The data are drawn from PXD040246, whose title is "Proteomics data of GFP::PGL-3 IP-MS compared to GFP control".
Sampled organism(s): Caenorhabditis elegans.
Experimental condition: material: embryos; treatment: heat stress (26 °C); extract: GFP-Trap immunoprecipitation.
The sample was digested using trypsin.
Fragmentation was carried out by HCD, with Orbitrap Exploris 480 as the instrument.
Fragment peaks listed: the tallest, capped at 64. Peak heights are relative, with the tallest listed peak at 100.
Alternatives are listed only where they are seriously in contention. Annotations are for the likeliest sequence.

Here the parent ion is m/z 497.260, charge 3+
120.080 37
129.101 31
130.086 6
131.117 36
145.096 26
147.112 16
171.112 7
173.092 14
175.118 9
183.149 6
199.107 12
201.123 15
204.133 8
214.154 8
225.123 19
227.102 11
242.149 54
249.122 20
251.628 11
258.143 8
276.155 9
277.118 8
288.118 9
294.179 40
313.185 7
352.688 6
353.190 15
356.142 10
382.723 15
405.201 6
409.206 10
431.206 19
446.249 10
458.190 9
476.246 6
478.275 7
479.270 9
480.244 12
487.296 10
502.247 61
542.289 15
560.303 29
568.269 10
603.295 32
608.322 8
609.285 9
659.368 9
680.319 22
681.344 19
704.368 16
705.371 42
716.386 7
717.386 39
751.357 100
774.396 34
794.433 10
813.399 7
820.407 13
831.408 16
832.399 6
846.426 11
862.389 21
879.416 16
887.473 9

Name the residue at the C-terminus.
It is lysine (K).

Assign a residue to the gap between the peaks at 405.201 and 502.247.
For a gap of 97.046, the match is proline (P), with residue mass 97.053.

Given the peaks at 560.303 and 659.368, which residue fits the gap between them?
The gap equals 99.065 and corresponds to valine (V), which has a residue mass of 99.068.

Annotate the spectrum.
y1-H2O: 129.10
y1-NH3: 130.09
y1: 147.11
y4 2+: 251.63
y2-H2O: 258.14
y2: 276.16
internal-PEE: 356.14
y3: 405.20
y4: 502.25
b6-H2O: 542.29
b6: 560.30
y5: 603.30
b7: 659.37
y13 2+: 681.34
y6: 716.39
b8: 774.40
y7-H2O: 813.40
y7: 831.41
b9: 887.47

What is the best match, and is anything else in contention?
KGTVSSVDLTPEEK - probable

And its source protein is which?
PH domain-containing protein (tbc-2, Q23419), residues 272 to 285.